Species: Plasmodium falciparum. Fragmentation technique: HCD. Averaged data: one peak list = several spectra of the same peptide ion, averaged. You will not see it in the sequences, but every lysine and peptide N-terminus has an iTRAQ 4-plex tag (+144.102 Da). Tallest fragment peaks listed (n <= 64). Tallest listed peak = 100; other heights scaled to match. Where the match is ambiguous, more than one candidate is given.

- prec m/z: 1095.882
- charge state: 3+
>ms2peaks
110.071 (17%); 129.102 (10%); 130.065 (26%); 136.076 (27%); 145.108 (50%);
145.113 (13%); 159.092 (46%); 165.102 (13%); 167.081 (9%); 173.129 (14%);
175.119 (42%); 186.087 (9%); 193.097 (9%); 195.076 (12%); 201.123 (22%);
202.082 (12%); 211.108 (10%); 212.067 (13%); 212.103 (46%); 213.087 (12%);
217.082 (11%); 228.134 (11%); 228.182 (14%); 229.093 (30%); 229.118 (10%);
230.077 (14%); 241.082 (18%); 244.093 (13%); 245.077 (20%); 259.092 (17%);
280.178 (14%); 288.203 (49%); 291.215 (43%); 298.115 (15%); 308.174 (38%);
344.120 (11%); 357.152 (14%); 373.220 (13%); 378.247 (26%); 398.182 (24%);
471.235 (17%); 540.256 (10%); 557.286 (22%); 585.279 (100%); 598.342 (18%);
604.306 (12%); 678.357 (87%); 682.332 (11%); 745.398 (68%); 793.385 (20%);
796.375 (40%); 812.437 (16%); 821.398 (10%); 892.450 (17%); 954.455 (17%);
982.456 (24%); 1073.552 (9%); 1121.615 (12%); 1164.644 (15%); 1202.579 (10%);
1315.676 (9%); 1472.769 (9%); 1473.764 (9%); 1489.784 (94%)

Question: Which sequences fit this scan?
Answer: YYNPNWWSLNNSIPNNKVDFNEIR (prob. 0.99)

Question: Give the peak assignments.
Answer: immonium Y at 136.076, cleaved tag at 145.108, immonium W at 159.092, int. SL-CO at 173.129, y1 at 175.119, int. SL at 201.123, int. NS at 202.082, int. NP at 212.103, int. LN at 228.134, int. NN at 229.093, int. NE at 244.093, a1 at 280.178, y2 at 288.203, b1 at 308.174, int. PNW at 398.182, b2 at 471.235, a3 at 557.286, b3 at 585.279, int. PNNK at 598.342, y5 at 678.357, b4 at 682.332, y11++ at 745.398, y6 at 793.385, b5 at 796.375, int. PNNKVD at 812.437, y7 at 892.450, a6 at 954.455, b6 at 982.456, y8 at 1164.644, y11-NH3 at 1472.769, y11-NH3 isotope at 1473.764, y11 at 1489.784

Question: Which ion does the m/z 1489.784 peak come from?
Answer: That peak, m/z 1489.784, is y11: the last 11 residues (PNNKVDFNEIR), charge 1+.

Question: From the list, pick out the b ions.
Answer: b1, b2, b3, b4, b5 and b6.

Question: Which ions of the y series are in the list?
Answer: y1, y2, y5, y6, y7, y8 and y11.